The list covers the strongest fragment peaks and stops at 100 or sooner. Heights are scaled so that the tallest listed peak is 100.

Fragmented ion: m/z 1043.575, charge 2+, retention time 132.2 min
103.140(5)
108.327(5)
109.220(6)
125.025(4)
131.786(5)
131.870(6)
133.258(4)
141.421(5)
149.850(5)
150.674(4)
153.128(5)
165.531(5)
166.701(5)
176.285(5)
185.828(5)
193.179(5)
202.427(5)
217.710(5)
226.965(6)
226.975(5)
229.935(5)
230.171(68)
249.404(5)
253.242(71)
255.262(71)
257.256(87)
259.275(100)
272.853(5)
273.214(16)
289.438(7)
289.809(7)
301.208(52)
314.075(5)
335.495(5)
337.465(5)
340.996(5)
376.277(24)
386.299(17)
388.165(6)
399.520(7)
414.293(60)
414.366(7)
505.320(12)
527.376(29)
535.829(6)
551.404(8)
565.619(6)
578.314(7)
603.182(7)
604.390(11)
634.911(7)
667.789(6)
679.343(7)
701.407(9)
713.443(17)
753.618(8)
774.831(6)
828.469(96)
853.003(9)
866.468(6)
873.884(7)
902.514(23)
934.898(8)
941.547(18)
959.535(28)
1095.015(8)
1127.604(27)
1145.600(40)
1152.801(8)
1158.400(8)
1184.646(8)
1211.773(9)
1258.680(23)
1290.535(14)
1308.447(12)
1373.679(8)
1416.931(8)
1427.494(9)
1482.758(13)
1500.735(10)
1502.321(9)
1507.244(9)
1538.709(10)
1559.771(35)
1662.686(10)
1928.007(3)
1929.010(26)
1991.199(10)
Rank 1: (+229.16)-ALIGEDIGEGPSNVEK(+229.16) [0.99]
Modified residues: a TMT 6/10/11-plex tag on the N-terminus and a TMT 6/10/11-plex tag on K16
Molecular formula: C85[13C]8H154N20[15N]2O31
Calculated monoisotopic mass: 2085.1359 Da
Bond coverage: 11 of 15
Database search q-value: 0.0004
Precursor neutral mass: 2085.135 Da
Assignments:
376.277  y1 +K(+229.16)
505.320  y2 +E
604.390  y3 +V
902.514  y6 +PSN
959.535  y7 +G
1145.600  y9 +GE
1258.680  y10 +I
1559.771  y13 +GED
301.208  b1 +(+229.16)-A
414.293  b2 +L
527.376  b3 +I
713.443  b5 +GE
828.469  b6 +D
941.547  b7 +I
1127.604  b9 +GE
1184.646  b10 +G
1482.758  b13 +PSN
701.407  y4-NH3
273.214  a1
386.299  a2
230.171  whole tag

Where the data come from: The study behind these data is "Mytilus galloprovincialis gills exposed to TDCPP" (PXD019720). The sample was taken from Mytilus galloprovincialis. The sample: run type: fraction series; material: gills; mixed conditions: control, solvent control (acetone) and TDCPP 10 µg/L at 7 and 28 days; extract: high pH reversed-phase peptide fraction; fraction: fraction 3. Digestion: trypsin. Instrument of acquisition: LTQ Orbitrap Elite.